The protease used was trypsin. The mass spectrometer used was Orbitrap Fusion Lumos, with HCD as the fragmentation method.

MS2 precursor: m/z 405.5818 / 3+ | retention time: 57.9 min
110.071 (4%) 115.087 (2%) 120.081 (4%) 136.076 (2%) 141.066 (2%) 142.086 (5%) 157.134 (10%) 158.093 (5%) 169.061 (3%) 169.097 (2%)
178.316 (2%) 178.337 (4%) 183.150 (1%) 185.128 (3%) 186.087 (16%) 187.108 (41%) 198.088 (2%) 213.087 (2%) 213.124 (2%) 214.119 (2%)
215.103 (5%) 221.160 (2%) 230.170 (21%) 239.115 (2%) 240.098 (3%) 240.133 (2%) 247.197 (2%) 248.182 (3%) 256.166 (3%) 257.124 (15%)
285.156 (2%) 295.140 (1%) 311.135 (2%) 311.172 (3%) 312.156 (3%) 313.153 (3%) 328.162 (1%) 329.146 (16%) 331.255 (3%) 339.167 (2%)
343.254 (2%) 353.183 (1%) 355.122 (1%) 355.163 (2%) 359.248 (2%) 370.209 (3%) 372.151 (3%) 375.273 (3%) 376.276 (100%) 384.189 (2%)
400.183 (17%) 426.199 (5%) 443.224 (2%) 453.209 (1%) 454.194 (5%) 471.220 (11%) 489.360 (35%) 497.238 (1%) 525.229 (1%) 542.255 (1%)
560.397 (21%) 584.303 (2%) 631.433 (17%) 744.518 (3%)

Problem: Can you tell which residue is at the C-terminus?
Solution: K, that is, lysine.

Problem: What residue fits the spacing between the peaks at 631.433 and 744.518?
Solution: Gap: 113.085 | Match: leucine or isoleucine (L/I) | Residue mass: 113.084

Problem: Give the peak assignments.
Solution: internal AI-CO (157.134); internal NA-CO (158.093); internal AI (185.128); internal NA (186.087); a2 (187.108); internal VN (214.119); b2 (215.103); whole tag (230.170); internal AAI (256.166); internal NAA (257.124); internal VNA (285.156); b3-H2O (311.135); b3 (329.146); y1-NH3 (359.248); internal NAAI (370.209); y1 (376.276); b4 (400.183); a5 (443.224); b5-H2O (453.209); b5-NH3 (454.194); b5 (471.220); y2 (489.360); y3 (560.397); b6 (584.303); y4 (631.433); y5 (744.518)

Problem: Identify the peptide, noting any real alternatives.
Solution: DVNAAIAAIK(tmt)
Match confidence: 99%
Could also be: none close

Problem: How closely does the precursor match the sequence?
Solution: Taking 405.5817 as the calculated m/z, the error equals +0.2 ppm.

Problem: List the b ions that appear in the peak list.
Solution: b2, b3, b4, b5 and b6.

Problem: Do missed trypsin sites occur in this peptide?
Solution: It has none.

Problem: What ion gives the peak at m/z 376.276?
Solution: The ion y1 accounts for m/z 376.276: the last residue (K), charge 1+.